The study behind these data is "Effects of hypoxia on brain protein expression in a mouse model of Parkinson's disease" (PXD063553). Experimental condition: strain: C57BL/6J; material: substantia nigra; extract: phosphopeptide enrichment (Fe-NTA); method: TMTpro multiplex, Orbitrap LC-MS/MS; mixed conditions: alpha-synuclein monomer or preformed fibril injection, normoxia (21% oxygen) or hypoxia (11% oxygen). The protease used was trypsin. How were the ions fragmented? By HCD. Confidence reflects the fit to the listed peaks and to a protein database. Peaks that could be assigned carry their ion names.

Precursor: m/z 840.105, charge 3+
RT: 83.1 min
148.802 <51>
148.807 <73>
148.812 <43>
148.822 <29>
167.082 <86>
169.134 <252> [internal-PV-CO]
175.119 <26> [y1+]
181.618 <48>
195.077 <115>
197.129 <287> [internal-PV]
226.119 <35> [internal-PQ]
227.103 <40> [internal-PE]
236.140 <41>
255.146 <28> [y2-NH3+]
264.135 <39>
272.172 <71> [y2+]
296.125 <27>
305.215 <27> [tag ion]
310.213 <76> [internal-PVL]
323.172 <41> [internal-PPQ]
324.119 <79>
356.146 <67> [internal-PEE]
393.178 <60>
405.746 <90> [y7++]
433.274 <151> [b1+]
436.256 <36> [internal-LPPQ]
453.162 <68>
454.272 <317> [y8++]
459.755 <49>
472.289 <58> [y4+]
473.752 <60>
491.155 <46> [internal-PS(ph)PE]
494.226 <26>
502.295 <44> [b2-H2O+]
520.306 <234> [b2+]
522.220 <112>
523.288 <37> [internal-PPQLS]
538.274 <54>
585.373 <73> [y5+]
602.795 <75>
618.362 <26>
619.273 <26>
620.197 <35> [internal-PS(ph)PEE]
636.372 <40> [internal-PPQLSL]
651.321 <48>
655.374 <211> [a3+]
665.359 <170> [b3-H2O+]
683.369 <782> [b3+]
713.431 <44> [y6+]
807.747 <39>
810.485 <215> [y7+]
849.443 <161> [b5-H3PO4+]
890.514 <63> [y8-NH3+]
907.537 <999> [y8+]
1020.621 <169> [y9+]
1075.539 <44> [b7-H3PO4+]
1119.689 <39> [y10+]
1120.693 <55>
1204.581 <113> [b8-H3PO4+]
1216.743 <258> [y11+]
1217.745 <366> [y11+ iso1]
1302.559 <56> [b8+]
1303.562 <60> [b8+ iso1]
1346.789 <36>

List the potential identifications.
(tmtpro)-QSYPS(ph)PEEPVLPPQLSLPR [confident]

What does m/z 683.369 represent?
The ion observed at m/z 683.369 is b3+. It represents the first 3 residues (QSY), charge 1+.

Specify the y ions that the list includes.
y1, y2, y4, y5, y6, y7, y8, y9, y10 and y11.

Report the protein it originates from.
KN motif and ankyrin repeat domain-containing protein 4 (Kank4, Q6P9J5), residues 466 to 484.

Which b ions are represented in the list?
b1, b2, b3 and b8.